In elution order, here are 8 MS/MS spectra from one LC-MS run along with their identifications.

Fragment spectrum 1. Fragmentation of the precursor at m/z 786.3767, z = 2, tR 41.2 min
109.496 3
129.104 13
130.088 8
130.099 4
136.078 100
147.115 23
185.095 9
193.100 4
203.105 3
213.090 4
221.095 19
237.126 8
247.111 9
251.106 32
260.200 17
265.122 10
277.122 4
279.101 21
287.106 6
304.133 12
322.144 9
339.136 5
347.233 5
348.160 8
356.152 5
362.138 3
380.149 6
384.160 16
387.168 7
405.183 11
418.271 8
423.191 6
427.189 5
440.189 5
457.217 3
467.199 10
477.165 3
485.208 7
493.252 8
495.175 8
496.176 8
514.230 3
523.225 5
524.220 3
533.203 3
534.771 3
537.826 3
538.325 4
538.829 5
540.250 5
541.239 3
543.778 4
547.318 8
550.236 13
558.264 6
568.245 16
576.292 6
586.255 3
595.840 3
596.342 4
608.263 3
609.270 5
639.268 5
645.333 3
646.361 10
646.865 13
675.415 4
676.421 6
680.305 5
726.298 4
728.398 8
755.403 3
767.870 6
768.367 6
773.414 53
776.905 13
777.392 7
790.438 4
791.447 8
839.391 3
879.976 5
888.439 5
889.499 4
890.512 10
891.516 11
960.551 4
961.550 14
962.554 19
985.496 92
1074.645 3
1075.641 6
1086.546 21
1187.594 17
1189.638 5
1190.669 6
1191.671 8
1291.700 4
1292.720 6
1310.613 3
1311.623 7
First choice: YGYTTPDPEEASLK isolated at M+1 (99%)
Labelled peaks:
147.115  y1
260.200  y2
347.233  y3
418.271  y4
547.318  y5
773.414  y7
888.439  y8
985.496  y9
493.252  y9^2+
1086.546  y10
543.778  y10^2+
1187.594  y11
221.095  b2
384.160  b3
485.208  b4
586.255  b5
129.104  y1-18
130.088  y1-17
755.403  y7-18
534.771  y10-18^2+
467.199  b4-18
568.245  b5-18
193.100  a2
457.217  a4
558.264  a5
185.095  int(PD-28)
203.105  int(TT)
213.090  int(PD)
237.126  int(YT-28)
247.111  int(YT-18)
265.122  int(YT)
304.133  int(GYT-18)
322.144  int(GYT)
356.152  int(PEE)
423.191  int(GYTT)
427.189  int(PEEA)
639.268  int(PDPEEA)
136.078  imm(Y)

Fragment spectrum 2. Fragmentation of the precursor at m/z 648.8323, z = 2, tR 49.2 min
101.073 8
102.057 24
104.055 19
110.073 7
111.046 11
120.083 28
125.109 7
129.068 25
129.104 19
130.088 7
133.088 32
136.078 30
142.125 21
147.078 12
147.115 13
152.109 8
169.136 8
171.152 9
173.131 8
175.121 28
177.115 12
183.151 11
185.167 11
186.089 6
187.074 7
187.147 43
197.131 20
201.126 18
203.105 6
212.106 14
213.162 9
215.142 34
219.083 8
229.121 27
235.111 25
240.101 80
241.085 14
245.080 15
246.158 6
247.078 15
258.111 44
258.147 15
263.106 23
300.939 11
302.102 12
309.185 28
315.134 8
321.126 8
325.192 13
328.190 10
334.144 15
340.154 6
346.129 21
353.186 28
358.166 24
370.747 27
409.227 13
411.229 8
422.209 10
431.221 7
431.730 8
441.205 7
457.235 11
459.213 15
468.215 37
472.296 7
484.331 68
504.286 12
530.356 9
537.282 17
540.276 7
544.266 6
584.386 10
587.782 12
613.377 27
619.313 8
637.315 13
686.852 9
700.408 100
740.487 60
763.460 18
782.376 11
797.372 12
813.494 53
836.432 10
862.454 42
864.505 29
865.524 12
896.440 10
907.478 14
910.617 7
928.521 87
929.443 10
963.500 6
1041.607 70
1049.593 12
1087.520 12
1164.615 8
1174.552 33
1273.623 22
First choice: MDGQTLLQYAR isolated at M+1 (90%)
Labelled peaks:
175.121  y1
246.158  y2
409.227  y3
537.282  y4
763.460  y6
864.505  y7
1049.593  y9
1164.615  y10
247.078  b2
219.083  a2
101.073  imm(Q)
104.055  imm(M)
136.078  imm(Y)

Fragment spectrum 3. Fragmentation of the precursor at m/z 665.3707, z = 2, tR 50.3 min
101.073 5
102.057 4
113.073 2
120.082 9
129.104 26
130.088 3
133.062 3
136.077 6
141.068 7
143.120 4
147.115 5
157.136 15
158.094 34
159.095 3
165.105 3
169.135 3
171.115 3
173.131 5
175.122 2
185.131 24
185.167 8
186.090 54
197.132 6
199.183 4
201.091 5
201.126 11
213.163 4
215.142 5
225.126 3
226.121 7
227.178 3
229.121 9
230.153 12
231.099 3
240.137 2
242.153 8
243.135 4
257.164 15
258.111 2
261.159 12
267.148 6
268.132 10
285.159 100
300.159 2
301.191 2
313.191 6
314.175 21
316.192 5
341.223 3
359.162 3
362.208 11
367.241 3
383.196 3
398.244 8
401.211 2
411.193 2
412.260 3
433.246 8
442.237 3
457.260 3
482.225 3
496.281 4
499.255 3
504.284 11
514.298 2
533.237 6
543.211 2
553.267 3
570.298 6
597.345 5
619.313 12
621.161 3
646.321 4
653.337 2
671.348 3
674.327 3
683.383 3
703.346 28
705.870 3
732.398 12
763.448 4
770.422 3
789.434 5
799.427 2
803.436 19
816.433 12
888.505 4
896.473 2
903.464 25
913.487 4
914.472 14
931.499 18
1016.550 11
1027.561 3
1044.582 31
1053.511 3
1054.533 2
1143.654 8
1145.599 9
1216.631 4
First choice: NAVIQAIDAATKN isolated at M+1 (99%)
Labelled peaks:
133.062  y1
261.159  y2
362.208  y3
433.246  y4
504.284  y5
619.313  y6
732.398  y7
803.436  y8
931.499  y9
1044.582  y10
1143.654  y11
186.090  b2
285.159  b3
398.244  b4
597.345  b6
913.487  y9-18
914.472  y9-17
1027.561  y10-17
267.148  b3-18
268.132  b3-17
158.094  a2
257.164  a3
143.120  int(AV-28)
157.136  int(AI-28)
171.115  int(AV)
185.131  int(AI)
185.167  int(VI-28)
201.126  int(ID-28)
213.163  int(VI)
229.121  int(ID)
230.153  int(TK)
242.153  int(IQ)
258.111  int(DAA)
300.159  int(AID)
301.191  int(ATK)
313.191  int(IQA)
341.223  int(VIQ)
359.162  int(DAAT)
412.260  int(AVIQ)
101.073  imm(Q)

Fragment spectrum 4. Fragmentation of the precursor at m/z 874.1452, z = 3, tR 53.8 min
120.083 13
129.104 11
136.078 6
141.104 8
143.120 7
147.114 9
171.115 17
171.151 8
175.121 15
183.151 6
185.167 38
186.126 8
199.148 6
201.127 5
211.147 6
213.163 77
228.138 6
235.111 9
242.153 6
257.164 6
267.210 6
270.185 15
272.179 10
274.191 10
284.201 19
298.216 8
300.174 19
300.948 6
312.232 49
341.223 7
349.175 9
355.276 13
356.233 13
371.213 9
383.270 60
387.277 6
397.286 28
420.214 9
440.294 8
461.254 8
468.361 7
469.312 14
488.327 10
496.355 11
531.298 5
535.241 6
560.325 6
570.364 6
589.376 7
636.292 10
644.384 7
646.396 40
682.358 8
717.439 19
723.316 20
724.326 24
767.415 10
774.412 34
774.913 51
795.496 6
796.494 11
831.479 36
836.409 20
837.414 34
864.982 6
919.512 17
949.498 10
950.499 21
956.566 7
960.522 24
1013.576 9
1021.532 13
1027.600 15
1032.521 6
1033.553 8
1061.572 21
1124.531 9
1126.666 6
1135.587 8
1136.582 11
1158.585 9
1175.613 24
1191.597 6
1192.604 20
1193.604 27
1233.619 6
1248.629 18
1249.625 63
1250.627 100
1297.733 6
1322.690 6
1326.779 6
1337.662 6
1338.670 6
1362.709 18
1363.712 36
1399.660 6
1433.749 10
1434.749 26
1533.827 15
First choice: GKAVITSLENLGNFNTENAGTTIVR isolated at M+1 (99%)
Labelled peaks:
175.121  y1
274.191  y2
387.277  y3
488.327  y4
589.376  y5
646.396  y6
717.439  y7
831.479  y8
960.522  y9
1061.572  y10
1175.613  y11
1322.690  y12
186.126  b2
257.164  b3
356.233  b4
469.312  b5
570.364  b6
1013.576  b10
1126.666  b11
1297.733  b13
1158.585  y11-17
120.083  imm(F)

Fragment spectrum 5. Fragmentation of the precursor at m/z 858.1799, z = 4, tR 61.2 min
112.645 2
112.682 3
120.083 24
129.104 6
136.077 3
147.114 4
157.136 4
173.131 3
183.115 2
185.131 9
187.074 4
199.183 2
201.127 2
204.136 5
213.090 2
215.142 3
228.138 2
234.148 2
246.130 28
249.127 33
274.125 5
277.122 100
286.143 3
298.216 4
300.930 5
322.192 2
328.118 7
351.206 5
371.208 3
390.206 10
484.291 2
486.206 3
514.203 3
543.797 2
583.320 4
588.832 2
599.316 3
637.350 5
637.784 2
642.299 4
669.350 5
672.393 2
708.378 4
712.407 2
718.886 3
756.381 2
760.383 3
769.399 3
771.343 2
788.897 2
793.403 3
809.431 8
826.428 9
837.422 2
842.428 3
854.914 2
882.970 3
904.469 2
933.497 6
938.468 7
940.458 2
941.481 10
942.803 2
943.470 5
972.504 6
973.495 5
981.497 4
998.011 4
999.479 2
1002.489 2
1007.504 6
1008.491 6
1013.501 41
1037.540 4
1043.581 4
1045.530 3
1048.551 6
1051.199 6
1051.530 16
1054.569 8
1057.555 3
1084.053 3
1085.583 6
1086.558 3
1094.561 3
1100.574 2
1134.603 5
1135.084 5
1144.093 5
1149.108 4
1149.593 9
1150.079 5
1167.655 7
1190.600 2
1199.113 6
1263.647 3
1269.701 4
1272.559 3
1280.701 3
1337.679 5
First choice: FEIPDDWKETATETLNTVGDKVTEAGTQFGK isolated at M+2 (99%)
Labelled peaks:
147.114  y1
204.136  y2
351.206  y3
708.378  y7
837.422  y8
938.468  y9
1037.540  y10
583.320  y11^2+
1337.679  y13
669.350  y13^2+
718.886  y14^2+
769.399  y15^2+
826.428  y16^2+
882.970  y17^2+
933.497  y18^2+
998.011  y19^2+
1048.551  y20^2+
1084.053  y21^2+
1134.603  y22^2+
1199.113  y23^2+
842.428  y24^3+
904.469  y25^3+
942.803  y26^3+
1013.501  y28^3+
760.383  y28^4+
1051.199  y29^3+
277.122  b2
390.206  b3
129.104  y1-18
1263.647  y12-17
1190.600  y23-17^2+
249.127  a2
173.131  int(TV-28)
183.115  int(TV-18)
201.127  int(TV)
213.090  int(PD)
215.142  int(TL)
228.138  int(LN)
328.118  int(PDD)
514.203  int(PDDW)
642.299  int(PDDWK)
771.343  int(PDDWKE)
120.083  imm(F)
1051.530  y29^3+ isotope

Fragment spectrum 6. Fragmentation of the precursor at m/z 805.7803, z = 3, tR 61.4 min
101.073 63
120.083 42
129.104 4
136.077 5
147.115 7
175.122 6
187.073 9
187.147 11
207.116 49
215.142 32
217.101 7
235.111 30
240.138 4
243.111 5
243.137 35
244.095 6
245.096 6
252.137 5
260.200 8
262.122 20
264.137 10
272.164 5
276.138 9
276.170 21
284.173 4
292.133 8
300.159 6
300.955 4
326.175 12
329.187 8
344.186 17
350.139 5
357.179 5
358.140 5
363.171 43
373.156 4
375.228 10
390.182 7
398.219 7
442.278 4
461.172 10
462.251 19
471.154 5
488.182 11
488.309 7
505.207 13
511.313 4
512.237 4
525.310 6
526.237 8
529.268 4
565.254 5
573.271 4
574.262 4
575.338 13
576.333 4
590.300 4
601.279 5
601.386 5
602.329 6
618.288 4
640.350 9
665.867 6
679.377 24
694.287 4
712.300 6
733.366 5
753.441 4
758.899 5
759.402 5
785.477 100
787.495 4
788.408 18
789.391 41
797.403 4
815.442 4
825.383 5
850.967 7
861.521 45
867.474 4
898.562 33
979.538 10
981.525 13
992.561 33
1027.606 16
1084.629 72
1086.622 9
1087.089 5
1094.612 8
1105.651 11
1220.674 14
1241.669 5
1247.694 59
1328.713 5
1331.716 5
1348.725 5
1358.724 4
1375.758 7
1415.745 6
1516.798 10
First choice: LETLGSLAITSSFINNIEINHK isolated at M+1 (99%)
Labelled peaks:
147.115  y1
284.173  y2
398.219  y3
511.313  y4
640.350  y5
753.441  y6
867.474  y7
981.525  y8
1094.612  y9
1241.669  y10
1328.713  y11
1415.745  y12
1516.798  y13
758.899  y13^2+
815.442  y14^2+
850.967  y15^2+
979.538  y18^2+
243.137  b2
344.186  b3
1086.622  b11
129.104  y1-18
326.175  b3-18
215.142  a2
120.083  imm(F)
759.402  y13^2+ isotope

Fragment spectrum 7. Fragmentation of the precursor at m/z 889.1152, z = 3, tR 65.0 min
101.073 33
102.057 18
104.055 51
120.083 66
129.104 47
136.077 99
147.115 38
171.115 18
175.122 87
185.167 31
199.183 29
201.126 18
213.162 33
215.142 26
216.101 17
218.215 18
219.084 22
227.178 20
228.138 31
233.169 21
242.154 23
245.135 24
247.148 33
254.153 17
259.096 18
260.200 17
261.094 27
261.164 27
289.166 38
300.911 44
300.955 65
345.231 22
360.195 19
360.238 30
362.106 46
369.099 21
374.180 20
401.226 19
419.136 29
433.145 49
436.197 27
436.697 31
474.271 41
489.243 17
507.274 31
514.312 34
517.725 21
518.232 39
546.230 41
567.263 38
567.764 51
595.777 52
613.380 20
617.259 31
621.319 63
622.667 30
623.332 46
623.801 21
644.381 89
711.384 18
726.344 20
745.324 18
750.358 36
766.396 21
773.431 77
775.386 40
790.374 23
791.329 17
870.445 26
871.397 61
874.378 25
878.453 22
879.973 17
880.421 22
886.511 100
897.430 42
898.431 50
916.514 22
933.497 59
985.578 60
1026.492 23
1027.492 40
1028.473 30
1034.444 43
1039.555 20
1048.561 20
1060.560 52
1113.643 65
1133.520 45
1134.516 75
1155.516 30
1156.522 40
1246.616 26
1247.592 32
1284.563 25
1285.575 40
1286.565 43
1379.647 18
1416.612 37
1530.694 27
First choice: DMDALAQEYDASQIQVLEGLEAVR isolated at M+1 (98%)
Labelled peaks:
175.122  y1
345.231  y3
474.271  y4
644.381  y6
773.431  y7
886.511  y8
985.578  y9
1113.643  y10
362.106  b3
433.145  b4
546.230  b5
617.259  b6
745.324  b7
874.378  b8
219.084  a2
518.232  a5
101.073  imm(Q)
102.057  imm(E)
104.055  imm(M)
136.077  imm(Y)

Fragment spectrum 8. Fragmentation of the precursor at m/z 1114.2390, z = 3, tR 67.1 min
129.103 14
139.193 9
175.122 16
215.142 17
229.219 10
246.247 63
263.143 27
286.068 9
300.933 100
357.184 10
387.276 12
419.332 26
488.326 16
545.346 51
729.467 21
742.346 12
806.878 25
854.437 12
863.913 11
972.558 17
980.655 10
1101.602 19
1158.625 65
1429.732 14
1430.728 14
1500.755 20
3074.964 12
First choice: LTMLENMTEKYEELLADGVGENEAIGTVIR isolated at M+2 (90%)
Labelled peaks:
175.122  y1
387.276  y3
488.326  y4
545.346  y5
729.467  y7
972.558  y9
1101.602  y10
1158.625  y11
1429.732  y14
215.142  b2
742.346  b12^2+
806.878  b13^2+
357.184  int(LEN)
1430.728  y14 isotope

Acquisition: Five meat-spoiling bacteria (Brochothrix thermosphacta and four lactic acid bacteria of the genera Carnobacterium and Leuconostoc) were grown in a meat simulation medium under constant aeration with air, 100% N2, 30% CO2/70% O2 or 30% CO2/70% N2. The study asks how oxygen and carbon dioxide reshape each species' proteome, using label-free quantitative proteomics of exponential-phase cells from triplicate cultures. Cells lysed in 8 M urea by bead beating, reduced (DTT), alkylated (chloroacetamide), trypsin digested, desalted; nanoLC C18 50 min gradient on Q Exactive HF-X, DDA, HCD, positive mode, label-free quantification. Sample details: material: bacterial cells; medium: meat simulation medium; time: exponential growth phase. Digestion protease: trypsin. The measurements used Q Exactive HF-X as the mass spectrometer and HCD for fragmentation.